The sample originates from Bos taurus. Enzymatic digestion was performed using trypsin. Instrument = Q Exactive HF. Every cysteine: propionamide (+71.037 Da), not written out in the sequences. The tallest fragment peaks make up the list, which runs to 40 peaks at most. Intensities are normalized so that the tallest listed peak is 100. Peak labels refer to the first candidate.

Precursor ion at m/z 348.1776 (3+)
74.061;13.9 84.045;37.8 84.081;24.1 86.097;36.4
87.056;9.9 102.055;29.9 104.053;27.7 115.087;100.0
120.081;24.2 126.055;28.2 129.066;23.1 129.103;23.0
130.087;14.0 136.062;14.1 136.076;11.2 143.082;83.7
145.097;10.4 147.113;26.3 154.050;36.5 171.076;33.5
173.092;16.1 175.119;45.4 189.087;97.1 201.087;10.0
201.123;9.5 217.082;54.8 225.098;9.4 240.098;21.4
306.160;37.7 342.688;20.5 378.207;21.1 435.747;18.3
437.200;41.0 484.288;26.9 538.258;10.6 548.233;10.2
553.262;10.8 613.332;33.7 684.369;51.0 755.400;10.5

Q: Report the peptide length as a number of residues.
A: Residues: 10.

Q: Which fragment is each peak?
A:
  147.11 y1 +K
  74.06 y1 2+
  484.29 y4 +SHL
  613.33 y5 +E
  684.37 y6 +A
  342.69 y6 2+
  755.40 y7 +A
  378.21 y7 2+
  217.08 b2 +SE
  129.10 y1-H2O
  130.09 y1-NH3
  189.09 a2
  84.05 imm E-H2O
  84.08 imm K-NH3
  86.10 imm L/I
  102.06 imm E

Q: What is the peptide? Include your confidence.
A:
* SEAAAESHLK, very strong

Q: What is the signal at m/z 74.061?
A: Ion y1 2+ is the peak at m/z 74.061: the last residue (K), charge 2+.